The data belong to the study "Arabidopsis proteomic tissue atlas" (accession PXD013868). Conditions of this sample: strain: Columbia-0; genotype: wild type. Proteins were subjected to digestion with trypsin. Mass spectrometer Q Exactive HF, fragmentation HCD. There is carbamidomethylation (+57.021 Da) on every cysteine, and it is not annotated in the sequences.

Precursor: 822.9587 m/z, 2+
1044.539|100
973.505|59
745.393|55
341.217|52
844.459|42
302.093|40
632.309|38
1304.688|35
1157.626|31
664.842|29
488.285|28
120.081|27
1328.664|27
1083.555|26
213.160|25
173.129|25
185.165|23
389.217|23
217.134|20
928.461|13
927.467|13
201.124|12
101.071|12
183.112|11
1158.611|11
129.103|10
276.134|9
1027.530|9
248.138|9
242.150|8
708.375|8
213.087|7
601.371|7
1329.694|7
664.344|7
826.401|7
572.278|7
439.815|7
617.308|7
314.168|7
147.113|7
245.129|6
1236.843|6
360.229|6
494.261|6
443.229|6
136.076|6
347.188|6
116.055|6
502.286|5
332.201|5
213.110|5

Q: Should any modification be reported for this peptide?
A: Modifications to report: none.

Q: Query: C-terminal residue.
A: Arginine, written R.

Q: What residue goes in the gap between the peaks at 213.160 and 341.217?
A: The interval measures 128.057 and matches glutamine (Q), residue mass 128.059.

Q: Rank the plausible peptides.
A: VLQFLAEVINANASR, very strong, 99%

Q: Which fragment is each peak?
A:
  1044.54 y10
  973.51 y9
  745.39 y7
  341.22 b3
  844.46 y8
  632.31 y6
  1304.69 y12
  1157.63 y11
  488.29 b4
  120.08 immonium F
  213.16 b2
  185.17 a2
  389.22 internal LQF
  101.07 immonium Q
  276.13 internal QF
  248.14 internal QF-CO
  242.15 internal LQ
  601.37 b5
  314.17 internal LAE

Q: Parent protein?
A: Probable ubiquitin conjugation factor E4 (PUB1, Q9LF41), residues 337 to 351 (other genes whose proteins hold it: 3).

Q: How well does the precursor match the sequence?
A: The computed m/z is 822.9570; the error is therefore +2.0 ppm.